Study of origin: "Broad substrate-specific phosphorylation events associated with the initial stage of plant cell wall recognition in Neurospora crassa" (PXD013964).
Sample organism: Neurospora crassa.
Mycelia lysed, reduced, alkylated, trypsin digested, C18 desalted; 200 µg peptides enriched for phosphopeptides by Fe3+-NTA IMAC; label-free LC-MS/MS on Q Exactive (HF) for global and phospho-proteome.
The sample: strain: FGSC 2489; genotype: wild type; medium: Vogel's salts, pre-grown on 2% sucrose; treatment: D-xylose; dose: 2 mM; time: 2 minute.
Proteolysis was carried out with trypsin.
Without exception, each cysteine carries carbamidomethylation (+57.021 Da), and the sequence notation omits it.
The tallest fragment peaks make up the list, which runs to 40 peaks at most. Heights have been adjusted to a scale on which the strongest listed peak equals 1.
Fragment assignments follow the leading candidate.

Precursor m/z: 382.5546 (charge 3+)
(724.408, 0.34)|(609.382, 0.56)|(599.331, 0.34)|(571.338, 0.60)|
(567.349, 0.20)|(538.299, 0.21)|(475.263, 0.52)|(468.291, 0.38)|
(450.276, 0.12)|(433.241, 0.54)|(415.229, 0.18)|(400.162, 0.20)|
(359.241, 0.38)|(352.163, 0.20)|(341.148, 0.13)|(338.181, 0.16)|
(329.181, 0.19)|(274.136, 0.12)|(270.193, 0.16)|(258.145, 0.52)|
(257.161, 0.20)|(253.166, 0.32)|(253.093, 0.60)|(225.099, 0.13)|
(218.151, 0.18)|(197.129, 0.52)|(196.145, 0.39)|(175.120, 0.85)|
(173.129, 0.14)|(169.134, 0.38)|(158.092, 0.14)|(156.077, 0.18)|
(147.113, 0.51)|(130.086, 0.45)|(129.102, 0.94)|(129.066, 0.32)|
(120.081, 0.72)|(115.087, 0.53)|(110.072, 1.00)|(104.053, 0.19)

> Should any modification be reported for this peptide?
Nope.

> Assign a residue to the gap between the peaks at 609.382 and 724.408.
The match is aspartate (D): gap 115.026, residue mass 115.027.

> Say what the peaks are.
{"175.120": "y_1 +R", "359.241": "y_3 +LA", "609.382": "y_5 +HI", "724.408": "y_6 +D", "475.263": "y_8++ +PQ", "197.129": "b_2 +VP", "158.092": "y_1-NH3", "169.134": "a_2", "341.148": "internal PQD", "110.072": "immonium H"}

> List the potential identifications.
VPPQDHILAR (0.99)

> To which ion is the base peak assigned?
For m/z 110.072, the assignment is immonium H: the immonium ion of histidine.

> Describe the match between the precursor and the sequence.
Error +5.8 ppm vs. calculated m/z 382.5524.

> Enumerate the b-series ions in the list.
b2.